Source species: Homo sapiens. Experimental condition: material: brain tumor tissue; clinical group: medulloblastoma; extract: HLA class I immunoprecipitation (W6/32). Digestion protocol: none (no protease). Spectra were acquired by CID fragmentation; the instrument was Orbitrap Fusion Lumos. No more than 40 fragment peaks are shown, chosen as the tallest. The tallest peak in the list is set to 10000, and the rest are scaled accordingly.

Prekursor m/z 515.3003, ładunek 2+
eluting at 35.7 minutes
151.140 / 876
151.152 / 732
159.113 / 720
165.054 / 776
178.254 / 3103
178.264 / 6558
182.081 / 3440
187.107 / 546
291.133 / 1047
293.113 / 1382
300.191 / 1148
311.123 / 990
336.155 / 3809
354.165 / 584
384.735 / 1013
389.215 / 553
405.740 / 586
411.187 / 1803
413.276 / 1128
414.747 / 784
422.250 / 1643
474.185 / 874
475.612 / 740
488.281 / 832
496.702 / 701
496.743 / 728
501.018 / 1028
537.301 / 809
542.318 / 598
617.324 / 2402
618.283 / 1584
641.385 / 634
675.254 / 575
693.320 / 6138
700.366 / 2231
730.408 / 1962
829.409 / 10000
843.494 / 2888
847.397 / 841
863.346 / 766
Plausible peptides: {"SVLIEVQNK": "confident"}
Modifications: none; Calculated monoisotopic mass: 1028.5866 Da; Bond coverage: 5 of 8; Taxon: Homo sapiens; Neutral mass: 1028.586 Da; Order not fixed by the main ion series: S1-V2, Q7-K9
Assigned peaks:
m/z 843.494: y7
m/z 617.324: y5
m/z 730.408: y6
m/z 422.250: y7^2+
m/z 300.191: b3
m/z 413.276: b4
m/z 488.281: y4
m/z 159.113: a2
m/z 641.385: b6
m/z 542.318: b5
m/z 389.215: y3
m/z 187.107: b2
Probably mixed in: TAYPGQTQY [z=2] - y1 182.081, b3 336.155, y3 411.187, b6 618.283, y6 693.320, b8 847.397